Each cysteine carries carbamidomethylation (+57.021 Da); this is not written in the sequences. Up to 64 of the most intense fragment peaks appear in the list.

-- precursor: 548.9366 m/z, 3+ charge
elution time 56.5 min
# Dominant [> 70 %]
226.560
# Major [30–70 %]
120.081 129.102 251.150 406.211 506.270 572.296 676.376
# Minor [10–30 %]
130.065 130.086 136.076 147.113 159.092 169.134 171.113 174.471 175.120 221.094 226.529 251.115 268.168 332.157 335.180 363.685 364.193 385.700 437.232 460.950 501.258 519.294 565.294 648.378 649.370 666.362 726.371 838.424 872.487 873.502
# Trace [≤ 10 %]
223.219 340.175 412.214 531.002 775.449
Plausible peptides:
  LHWQNQGDFLCVK [confident, 99%]
Modifications: only the fixed ones
Formula: C74H109N21O20S
Calculated mass: 1643.7878 Da
Matched intensity: 33%
Bond coverage: 9 of 12
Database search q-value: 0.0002
Measured neutral mass: 1643.788 Da
Order not fixed by the main ion series: L1-H2, G7-D8, C11-V12
Ion assignments: 120.081 = F immonium; 129.102 = y1-H2O; 130.086 = y1-NH3; 147.113 = y1; 159.092 = W immonium; 251.150 = b2; 340.175 = b5 2+; 406.211 = y3; 437.232 = b3; 519.294 = y4; 565.294 = b4; 666.362 = y5; 838.424 = y7

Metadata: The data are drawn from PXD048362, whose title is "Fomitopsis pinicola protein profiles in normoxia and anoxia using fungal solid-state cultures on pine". The sample under study is from Fomitopsis pinicola. The proteins underwent trypsin digestion. Data were collected on Orbitrap Exploris 480.